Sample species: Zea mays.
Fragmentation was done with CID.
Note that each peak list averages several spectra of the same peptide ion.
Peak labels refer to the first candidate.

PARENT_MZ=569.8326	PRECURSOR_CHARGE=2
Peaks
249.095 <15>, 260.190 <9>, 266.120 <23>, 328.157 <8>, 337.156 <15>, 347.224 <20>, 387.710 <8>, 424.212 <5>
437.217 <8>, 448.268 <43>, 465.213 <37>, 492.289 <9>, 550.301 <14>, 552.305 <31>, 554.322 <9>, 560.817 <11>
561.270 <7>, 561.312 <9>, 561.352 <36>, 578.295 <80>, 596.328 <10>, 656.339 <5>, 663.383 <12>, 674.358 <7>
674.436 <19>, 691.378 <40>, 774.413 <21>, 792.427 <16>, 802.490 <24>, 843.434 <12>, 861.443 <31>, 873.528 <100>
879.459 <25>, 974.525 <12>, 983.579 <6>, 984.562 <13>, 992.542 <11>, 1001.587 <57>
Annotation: 260.190 y2+; 347.224 y3+; 448.268 y4+; 561.352 y5+; 674.436 y6+; 802.490 y7+; 873.528 y8+; 1001.587 y9+; 266.120 b2+; 337.156 b3+; 465.213 b4+; 578.295 b5+; 691.378 b6+; 792.427 b7+; 879.459 b8+; 992.542 b9+; 983.579 y9-H2O+; 984.562 y9-NH3+; 492.289 y9-H2O++; 249.095 b2-NH3+; 561.270 b5-NH3+; 674.358 b6-NH3+; 774.413 b7-H2O+; 387.710 b7-H2O++; 861.443 b8-H2O+; 974.525 b9-H2O+; 437.217 a4+; 550.301 a5+; 663.383 a6+; 560.817 prec-H2O++; 561.312 prec-NH3++; 328.157 int. QAQ
Top candidate: HQAQIITSLK (confidence 0.99)
Elemental formula: C50H87N15O15
Calculated monoisotopic mass: 1137.6506 Da
Matched intensity: 91%
Bonds covered: 9 of 9